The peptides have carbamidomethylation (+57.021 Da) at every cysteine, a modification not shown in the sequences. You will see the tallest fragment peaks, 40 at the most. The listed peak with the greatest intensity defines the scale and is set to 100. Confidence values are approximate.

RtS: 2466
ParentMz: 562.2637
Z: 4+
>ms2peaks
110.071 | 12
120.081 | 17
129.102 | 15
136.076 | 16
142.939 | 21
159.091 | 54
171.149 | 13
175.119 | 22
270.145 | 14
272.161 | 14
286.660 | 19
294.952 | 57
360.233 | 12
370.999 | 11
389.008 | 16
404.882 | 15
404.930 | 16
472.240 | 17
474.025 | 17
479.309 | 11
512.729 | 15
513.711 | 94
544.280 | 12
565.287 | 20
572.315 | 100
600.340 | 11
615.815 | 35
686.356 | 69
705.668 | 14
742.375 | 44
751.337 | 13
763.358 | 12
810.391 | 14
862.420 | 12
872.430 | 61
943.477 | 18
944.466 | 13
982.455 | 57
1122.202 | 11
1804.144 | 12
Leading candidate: MSQSHEDSLTSVAWNPDGKR isolated at M+1 (prob. 0.90)
Modified residues: none; Elemental formula: C93H145N29O34S; Calculated mass: 2244.0229 Da; Cleavages seen: 9 of 19; Taxon: Homo sapiens; Neutral mass: 2245.026 Da (M+1 peak)
Peak labels: y(1) at 175.119, y(3) at 360.233, y(4) 3+ at 159.091, y(5) at 572.315, y(5) 2+ at 286.660, y(6) at 686.356, y(7) at 872.430, y(8) at 943.477, y(8) 2+ at 472.240, y(10) 2+ at 565.287, y(11) 2+ at 615.815, immonium H at 110.071

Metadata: The sample was obtained from Homo sapiens. Proteolytic enzyme: trypsin. Acquired with HCD fragmentation.